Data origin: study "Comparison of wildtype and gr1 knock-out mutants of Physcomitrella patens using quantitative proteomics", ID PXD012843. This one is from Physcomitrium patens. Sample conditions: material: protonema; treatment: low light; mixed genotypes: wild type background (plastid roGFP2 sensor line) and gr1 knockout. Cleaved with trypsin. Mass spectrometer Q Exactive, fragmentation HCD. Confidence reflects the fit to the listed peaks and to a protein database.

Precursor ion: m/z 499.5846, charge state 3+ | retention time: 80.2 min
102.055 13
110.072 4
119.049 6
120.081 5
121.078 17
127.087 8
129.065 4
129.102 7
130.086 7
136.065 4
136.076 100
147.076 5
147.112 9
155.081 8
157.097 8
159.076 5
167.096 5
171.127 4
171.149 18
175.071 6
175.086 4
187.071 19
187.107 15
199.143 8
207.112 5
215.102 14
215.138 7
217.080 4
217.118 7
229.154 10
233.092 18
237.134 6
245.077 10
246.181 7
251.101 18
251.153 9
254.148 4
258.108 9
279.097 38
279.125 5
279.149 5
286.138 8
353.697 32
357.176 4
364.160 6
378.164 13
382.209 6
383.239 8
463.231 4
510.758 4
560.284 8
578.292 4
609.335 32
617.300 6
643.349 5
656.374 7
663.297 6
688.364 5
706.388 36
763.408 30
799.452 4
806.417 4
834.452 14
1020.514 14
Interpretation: YDVVGEAGPPEHVK (high)
Modifications: none
Formula: C67H101N17O22
Calculated mass: 1495.7307 Da
Mass error: +0.8 ppm
Explained intensity: 77%
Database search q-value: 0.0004
From protein: Bet v I/Major latex protein domain-containing protein (LOC112284867, A0A7I4E8Q7)
Position in protein: 117-130
Protein's organism: Physcomitrium patens
Measured neutral mass: 1495.732 Da
Residues whose order the peaks leave open: Y1-D2, G5-E6, P10-E11
Fragment assignments: 102.055 E immonium, 110.072 H immonium, 127.087 int(GP-CO), 129.065 int(AG), 129.102 y1-H2O, 130.086 y1-NH3, 136.076 Y immonium, 147.112 y1, 155.081 int(GP), 157.097 int(VG), 159.076 int(GE-CO), 171.149 int(VV-CO), 187.071 int(GE), 187.107 int(DV-CO), 199.143 int(VV), 215.102 int(DV), 229.154 y2-NH3, 237.134 int(HV), 246.181 y2, 251.101 a2, 258.108 int(GEA), 279.097 b2, 286.138 int(VGE), 353.697 y6^2, 357.176 int(VGEA), 364.160 int(PEH), 378.164 b3, 382.209 y7^2, 383.239 y3, 463.231 int(PEHV), 510.758 y10^2, 560.284 int(PPEHV), 609.335 y5, 663.297 b6, 706.388 y6, 763.408 y7, 834.452 y8, 1020.514 y10